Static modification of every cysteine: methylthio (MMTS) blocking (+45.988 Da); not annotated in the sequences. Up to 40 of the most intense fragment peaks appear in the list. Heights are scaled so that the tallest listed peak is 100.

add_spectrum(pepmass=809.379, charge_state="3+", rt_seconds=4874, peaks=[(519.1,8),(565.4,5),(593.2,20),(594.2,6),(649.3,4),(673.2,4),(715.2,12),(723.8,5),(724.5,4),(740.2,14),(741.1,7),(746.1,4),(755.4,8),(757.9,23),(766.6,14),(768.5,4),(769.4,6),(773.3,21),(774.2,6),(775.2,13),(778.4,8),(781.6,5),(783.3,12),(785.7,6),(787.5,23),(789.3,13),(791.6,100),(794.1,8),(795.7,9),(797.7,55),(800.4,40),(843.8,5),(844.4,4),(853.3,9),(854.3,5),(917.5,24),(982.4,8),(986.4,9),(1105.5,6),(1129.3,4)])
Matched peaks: 593.2 -> y5 | 740.2 -> y6 +M(ox) | 853.3 -> y7 +I | 982.4 -> y8 +E | 1129.3 -> y9 +F | 565.4 -> y9(2+) | 789.3 -> y13(2+) | 649.3 -> b12(2+) | 787.5 -> b14(2+) +FE | 843.8 -> b15(2+) +I | 917.5 -> b16(2+) +M(ox) | 594.2 -> y5+i | 741.1 -> y6+i | 854.3 -> y7+i
Putative peptide: DVVHALVDEGDFFEIM(ox)PDYAK
Reliability: 0.90
Theoretical neutral mass: 2425.1148 Da
Protein's organism: Caenorhabditis elegans

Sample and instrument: The study covers Caenorhabditis elegans and Homo sapiens. Conditions of this sample: material: whole worms; genotype: HA::PAQR-2 (endogenous tag); extract: anti-HA immunoprecipitate; method: Orbitrap Fusion, CID ion trap. The peptides result from digestion with trypsin. Note that fragmentation was by CID. Fragment m/z values are accurate only to about 0.5.